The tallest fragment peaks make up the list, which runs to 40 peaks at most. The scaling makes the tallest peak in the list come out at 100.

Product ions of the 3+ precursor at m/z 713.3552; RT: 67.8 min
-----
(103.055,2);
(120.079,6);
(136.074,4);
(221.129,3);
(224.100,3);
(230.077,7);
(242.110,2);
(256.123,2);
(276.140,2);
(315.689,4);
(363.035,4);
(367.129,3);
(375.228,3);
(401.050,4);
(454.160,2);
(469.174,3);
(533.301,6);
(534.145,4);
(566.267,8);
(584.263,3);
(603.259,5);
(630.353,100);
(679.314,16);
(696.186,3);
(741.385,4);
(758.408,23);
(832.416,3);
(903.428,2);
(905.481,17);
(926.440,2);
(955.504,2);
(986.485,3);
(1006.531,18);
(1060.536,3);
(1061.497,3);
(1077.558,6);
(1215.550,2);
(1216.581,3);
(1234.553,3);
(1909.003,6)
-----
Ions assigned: 375.228: y(3)+ | 533.301: y(5)+ | 630.353: y(6)+ | 758.408: y(7)+ | 905.481: y(8)+ | 1006.531: y(9)+ | 1077.558: y(10)+ | 1909.003: y(18)+ | 230.077: b(2)+ | 584.263: b(6)+ | 1061.497: b(10)+ | 741.385: y(7)-NH3+ | 1060.536: y(10)-NH3+ | 367.129: b(4)-NH3+ | 454.160: b(5)-NH3+ | 566.267: b(6)-H2O+ | 1215.550: b(12)-H2O+ | 224.100: internal-PGS-H2O | 242.110: internal-PGS | 120.079: immonium F | 136.074: immonium Y
Sequence: DNPGSISLNYATFQPGTTVR, 90%
Chemical formula: C93H144N26O32 | Monoisotopic mass: 2137.0440 Da | Precursor error: -0.1 ppm | Intensity explained: 76% | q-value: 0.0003 | Measured neutral mass: 2137.044 Da

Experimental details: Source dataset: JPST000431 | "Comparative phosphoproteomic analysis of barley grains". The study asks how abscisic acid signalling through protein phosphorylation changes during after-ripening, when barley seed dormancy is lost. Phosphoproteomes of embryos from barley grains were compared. Embryos isolated from barley seeds; protein extraction, trypsin digestion, phosphopeptide enrichment by HAMMOC (hydroxy acid-modified metal oxide chromatography); LC-MS/MS on a TripleTOF 5600. Sample conditions: organism: Hordeum vulgare; material: seed embryo; extract: phosphopeptide enrichment (HAMMOC). The protease used was trypsin. The measurements were made on TripleTOF 5600.